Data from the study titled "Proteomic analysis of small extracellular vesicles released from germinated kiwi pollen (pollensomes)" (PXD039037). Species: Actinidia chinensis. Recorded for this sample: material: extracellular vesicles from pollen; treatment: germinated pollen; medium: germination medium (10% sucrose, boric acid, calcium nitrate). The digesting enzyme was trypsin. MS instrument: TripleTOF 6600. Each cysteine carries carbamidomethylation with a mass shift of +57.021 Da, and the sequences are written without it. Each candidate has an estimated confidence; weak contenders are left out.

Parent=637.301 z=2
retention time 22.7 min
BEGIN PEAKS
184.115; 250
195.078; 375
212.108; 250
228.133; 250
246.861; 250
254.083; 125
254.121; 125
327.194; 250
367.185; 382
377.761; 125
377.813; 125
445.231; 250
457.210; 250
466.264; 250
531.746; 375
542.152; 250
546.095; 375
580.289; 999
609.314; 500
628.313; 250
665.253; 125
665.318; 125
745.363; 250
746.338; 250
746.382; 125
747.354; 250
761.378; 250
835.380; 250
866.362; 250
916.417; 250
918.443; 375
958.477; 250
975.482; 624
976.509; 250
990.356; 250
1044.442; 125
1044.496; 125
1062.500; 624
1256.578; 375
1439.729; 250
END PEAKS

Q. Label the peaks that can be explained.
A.
466.264	y4
918.443	y7 +EWH
975.482	y8 +G
1062.500	y9 +S
531.746	y9++
580.289	y10++ +P
1044.496	y9-H2O
195.078	b2-NH3

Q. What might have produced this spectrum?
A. NPSGEWHVGYK [99%]

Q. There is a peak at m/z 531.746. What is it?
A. The ion y9++ accounts for m/z 531.746: the last 9 residues (SGEWHVGYK), charge 2+.

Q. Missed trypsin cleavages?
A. None.

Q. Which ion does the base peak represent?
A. Ion: y10++. m/z: 580.289. Corresponds to the last 10 residues (PSGEWHVGYK), charge 2+.

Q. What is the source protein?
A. Tripeptidyl-peptidase 2 (CEY00_Acc28065, A0A2R6PM79), residues 170 to 180; the same sequence is also encoded elsewhere (other genes: 1).